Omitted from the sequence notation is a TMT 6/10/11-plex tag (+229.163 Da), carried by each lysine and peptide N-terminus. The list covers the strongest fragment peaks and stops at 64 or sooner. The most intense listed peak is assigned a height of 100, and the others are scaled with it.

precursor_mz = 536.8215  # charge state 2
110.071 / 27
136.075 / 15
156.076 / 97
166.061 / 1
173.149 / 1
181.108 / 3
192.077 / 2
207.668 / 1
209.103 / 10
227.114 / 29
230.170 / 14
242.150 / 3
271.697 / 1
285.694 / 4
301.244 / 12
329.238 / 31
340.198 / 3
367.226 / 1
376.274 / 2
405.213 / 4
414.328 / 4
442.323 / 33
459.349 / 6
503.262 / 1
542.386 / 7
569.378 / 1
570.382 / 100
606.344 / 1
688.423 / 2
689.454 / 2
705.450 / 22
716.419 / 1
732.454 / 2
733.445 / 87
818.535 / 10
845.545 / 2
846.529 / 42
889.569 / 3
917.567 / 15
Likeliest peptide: VIQYLAH (0.99)
Modified residues: only the fixed ones
Molecular formula: C48[13C]4H82N11[15N]O12
Theoretical neutral mass: 1071.6280 Da
Matched intensity: 95%
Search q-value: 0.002
Precursor neutral mass: 1071.628 Da
Cleavage: one end was not made by the enzyme
Fragment matches: 110.07 imm H; 136.08 imm Y; 156.08 y1; 209.10 y2-H2O; 227.11 y2; 230.17 tag ion; 242.15 IQ internal; 301.24 a1; 329.24 b1; 340.20 y3; 405.21 IQY internal; 414.33 a2; 442.32 b2; 503.26 y4; 542.39 a3; 570.38 b3; 705.45 a4; 716.42 b4-NH3; 733.45 b4; 818.54 a5; 846.53 b5; 889.57 a6; 917.57 b6

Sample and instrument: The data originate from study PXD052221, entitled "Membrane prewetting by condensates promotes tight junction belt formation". The sample derives from Canis lupus familiaris. Conditions of this sample: strain: MDCK-II. Peptides were generated by digestion with trypsin. The instrument was Orbitrap Fusion Lumos.